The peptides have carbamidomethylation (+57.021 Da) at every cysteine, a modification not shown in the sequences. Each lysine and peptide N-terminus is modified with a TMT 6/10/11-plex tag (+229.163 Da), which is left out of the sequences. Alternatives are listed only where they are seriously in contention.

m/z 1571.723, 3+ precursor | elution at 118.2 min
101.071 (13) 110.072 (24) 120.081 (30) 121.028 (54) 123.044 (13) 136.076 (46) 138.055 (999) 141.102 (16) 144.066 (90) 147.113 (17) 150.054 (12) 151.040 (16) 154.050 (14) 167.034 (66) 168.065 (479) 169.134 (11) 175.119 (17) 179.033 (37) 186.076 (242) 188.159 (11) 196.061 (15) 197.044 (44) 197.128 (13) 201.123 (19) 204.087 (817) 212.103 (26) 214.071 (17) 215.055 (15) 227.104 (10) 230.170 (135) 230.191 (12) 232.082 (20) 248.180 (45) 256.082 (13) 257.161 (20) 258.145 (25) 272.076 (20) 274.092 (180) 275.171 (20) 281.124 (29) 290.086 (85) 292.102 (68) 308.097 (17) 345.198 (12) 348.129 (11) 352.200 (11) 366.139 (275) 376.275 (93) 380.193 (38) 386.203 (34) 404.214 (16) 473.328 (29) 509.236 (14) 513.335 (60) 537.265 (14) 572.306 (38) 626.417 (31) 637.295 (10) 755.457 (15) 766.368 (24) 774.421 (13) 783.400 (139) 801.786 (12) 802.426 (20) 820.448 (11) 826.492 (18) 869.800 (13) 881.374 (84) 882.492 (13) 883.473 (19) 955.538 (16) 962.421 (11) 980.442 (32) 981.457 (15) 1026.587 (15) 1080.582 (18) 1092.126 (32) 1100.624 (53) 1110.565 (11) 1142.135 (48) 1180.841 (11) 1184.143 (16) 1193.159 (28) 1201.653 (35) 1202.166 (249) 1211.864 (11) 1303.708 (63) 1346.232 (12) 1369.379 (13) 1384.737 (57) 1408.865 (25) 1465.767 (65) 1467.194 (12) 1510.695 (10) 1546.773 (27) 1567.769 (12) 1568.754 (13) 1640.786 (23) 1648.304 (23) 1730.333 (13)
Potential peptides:
1. GLGFNLTELAEAEIHK plus an N-glycan near 2513 Da; its composition is open (0.90)
Neutral mass: 4712.147 Da
Labelled peaks: HexNAc fragment = 138.055 | HexNAc = 204.087 | HexNAc-2H2O = 168.065 | HexHexNAc = 366.139 | Y1 2+ = 1202.166 | HexNAc-H2O = 186.076 | NeuAc-H2O = 274.092 | tag ion = 230.170 | y(1) = 376.275 | HexNAc fragment = 144.066 | NeuAc = 292.102 | Y4 2+ = 1465.767 | Y2 2+ = 1303.708 | y(2) = 513.335 | Y3 2+ = 1384.737 | Y0 2+ = 1100.624 | internal EIH = 380.193 | y(3) = 626.417 | Imm-F = 120.081 | Y5 2+ = 1546.773 | Imm-H = 110.072 | y(5) = 826.492 | y(6) = 955.538 | y(4) = 755.457 | y(7) = 1026.587 | Y1 3+ = 801.786

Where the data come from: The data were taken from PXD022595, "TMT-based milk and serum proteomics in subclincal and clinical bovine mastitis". Organism(s): Bos taurus. Recorded for this sample: material: serum. Proteins were proteolysed with trypsin. Spectra from Q Exactive.